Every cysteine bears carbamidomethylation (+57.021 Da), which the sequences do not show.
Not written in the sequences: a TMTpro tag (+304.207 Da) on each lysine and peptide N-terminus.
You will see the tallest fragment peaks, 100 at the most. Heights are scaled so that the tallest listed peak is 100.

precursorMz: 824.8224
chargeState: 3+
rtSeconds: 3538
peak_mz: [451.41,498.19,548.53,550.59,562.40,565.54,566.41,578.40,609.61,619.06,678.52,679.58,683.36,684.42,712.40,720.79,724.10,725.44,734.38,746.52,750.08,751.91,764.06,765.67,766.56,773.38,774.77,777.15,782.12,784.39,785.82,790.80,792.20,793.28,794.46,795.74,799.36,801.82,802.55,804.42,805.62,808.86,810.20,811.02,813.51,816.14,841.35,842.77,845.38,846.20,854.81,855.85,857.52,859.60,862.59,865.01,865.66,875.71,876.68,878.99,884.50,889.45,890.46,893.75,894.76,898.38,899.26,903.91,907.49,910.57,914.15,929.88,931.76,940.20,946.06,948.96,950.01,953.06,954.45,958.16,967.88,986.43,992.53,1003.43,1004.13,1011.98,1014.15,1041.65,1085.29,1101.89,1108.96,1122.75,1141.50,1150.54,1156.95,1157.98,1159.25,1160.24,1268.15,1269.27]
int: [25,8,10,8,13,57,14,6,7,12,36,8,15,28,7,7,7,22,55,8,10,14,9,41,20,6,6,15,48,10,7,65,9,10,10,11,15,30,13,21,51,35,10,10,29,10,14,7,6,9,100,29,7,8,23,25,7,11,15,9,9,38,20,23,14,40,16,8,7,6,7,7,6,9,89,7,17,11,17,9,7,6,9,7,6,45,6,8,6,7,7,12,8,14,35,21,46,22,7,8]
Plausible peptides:
  KQEELETLQSINK 0.99
Mods: only the fixed ones | Chemical formula: C90[13C]21H189N21[15N]6O34 | Precursor mass error: +1.5 ppm | From protein: Calcium-binding and coiled-coil domain-containing protein 2 (CALCOCO2, Q13137) | Protein positions: 180-192 | Order not fixed by the main ion series: K1-Q2, E4-T7
Peak assignments:
- y1+, 451.41
- y2+, 565.54
- y3+, 678.52
- y4+, 765.67
- y5+, 893.75
- b2+, 865.66
- b3++, 498.19
- b7++, 734.38
- b8++, 790.80
- b9++, 854.81
- b10++, 898.38
- b12++, 1011.98
- y2-NH3+, 548.53
- y5-H2O+, 875.71
- y5-NH3+, 876.68
- y8++ or b5++, 619.06
- y2+ M+1, 566.41
- y3+ M+1, 679.58
- y4+ M+1, 766.56
- y5+ M+1, 894.76

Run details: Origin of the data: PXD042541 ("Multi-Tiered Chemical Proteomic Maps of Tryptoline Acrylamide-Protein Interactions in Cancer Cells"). The sample is from Homo sapiens. Experimental condition: strain: Ramos; material: cells. The protease used was trypsin. Fragmentation technique: CID. The fragment scans are low resolution (about ±0.5 m/z).